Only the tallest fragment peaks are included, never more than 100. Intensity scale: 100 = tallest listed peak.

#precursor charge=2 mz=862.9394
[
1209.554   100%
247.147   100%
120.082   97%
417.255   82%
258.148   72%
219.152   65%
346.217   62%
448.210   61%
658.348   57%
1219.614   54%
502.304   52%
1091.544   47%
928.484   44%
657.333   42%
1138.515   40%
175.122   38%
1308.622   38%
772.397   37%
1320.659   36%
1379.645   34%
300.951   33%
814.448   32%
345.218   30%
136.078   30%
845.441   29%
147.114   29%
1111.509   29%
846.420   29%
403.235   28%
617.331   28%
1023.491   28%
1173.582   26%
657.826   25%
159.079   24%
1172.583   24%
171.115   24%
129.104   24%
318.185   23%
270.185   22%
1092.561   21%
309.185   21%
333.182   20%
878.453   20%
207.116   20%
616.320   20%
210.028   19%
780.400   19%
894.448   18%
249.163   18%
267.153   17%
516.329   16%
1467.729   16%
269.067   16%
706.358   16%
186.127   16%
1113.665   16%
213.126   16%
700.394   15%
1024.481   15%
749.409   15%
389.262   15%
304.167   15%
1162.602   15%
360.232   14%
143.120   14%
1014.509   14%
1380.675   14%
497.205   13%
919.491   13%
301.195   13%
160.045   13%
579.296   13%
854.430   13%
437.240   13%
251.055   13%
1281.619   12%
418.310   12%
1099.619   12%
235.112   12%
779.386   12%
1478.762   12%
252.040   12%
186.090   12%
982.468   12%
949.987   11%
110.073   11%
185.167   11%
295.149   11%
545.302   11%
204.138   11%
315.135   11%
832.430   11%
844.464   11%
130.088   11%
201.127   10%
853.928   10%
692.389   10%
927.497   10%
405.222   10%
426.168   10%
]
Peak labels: y1 +R = 175.122, y2 +E = 304.167, y3 +V = 403.235, y4 +V = 502.304, y5 +N(deam) = 617.331, y6 +Y = 780.400, y7 +N = 894.448, y8 +E = 1023.491, y9 +D = 1138.515, y10 +A = 1209.554, y11 +V = 1308.622, b2 +FV = 247.147, b3 +V = 346.217, b4 +A = 417.255, b5 +V = 516.329, a2 = 219.152, a4 = 389.262, prec-H2O^2 = 853.928, prec-NH3^2 = 854.430, int VVA = 270.185, immonium F = 120.082, immonium Y = 136.078
Potential peptides:
1. FVVAVADENYN(deam)VVER, fairly high
Modifications: deamidation on N11; Backbone bonds with an ion: 13 of 14; Order taken from the database: F1-V2

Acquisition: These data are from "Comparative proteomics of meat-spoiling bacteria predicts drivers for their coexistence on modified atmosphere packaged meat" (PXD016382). The sample: material: bacterial cells; medium: meat simulation medium; time: exponential growth phase. The protein sample was treated with trypsin for digestion. Acquisition details: instrument Q Exactive HF-X, fragmentation HCD.